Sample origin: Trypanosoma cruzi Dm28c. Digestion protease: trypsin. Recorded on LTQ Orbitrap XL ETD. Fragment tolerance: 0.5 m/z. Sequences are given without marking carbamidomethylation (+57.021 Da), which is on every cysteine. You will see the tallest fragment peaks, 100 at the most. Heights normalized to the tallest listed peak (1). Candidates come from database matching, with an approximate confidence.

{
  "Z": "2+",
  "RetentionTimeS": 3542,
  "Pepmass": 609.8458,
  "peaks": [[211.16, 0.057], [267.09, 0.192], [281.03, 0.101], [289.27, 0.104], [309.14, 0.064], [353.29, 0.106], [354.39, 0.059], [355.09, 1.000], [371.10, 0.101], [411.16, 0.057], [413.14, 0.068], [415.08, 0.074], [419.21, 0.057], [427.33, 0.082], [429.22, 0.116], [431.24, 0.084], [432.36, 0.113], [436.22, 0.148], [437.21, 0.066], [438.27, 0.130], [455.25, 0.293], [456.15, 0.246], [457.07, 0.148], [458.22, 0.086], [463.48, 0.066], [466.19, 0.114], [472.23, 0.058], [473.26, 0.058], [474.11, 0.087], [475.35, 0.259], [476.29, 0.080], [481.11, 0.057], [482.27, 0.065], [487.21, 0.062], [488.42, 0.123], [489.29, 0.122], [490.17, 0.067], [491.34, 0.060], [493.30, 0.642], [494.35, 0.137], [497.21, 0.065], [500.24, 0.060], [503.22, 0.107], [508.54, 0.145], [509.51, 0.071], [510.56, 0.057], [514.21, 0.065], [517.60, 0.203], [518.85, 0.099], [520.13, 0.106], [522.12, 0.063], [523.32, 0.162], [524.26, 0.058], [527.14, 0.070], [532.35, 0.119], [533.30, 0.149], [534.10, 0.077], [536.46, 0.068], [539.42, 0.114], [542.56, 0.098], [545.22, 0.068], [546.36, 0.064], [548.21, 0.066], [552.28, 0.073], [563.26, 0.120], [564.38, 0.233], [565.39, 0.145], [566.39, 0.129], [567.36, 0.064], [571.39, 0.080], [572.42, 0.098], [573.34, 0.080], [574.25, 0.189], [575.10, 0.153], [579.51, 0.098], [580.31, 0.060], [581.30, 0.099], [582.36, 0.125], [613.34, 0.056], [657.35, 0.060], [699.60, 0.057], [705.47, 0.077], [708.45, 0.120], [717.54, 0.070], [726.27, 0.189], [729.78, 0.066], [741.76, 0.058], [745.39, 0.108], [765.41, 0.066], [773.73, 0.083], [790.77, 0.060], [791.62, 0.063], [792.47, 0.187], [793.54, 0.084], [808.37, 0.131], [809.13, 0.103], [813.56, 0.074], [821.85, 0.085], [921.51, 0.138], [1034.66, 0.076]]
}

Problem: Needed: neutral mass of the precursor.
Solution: The calculation (m/z − 1.00728) × 2 returns 1217.677 Da.

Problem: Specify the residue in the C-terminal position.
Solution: Arginine (R).

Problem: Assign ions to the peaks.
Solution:
  289.27 y3
  353.29 y7(2+)
  419.21 y4-NH3
  427.33 b4
  436.22 y4
  493.30 y5
  494.35 y5 iso1
  613.34 b6
  705.47 y7
  708.45 b7-H2O
  765.41 b8-H2O
  792.47 y8
  793.54 y8 iso1
  921.51 y9
  1034.66 y10

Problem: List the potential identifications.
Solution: LALESVIGFGGR (firm, 99%)

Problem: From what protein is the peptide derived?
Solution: Cilia- and flagella-associated protein 52 (TCDM_07459, V5BIZ5), residues 12 to 23.

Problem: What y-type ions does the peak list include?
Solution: y3, y4, y5, y7, y8, y9 and y10.

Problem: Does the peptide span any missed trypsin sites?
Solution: Missed sites: 0.